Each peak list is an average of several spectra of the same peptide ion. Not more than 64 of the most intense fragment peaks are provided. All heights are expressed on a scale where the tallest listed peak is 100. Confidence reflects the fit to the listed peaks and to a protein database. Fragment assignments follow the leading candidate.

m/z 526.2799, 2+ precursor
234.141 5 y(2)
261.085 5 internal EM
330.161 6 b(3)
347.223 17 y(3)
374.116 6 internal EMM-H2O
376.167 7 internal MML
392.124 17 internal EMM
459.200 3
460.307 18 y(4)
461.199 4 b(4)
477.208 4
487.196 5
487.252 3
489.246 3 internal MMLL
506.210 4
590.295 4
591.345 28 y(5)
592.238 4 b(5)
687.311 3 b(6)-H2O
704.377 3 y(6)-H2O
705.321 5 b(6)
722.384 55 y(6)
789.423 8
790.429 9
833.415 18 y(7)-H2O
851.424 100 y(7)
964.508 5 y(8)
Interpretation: SLEMMLLSK, confident, 99%
Share of listed intensity explained: 89%
Bonds covered: 7 of 8
Order taken from the database: S8-K9

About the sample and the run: Taxon: Zea mays. These are CID spectra.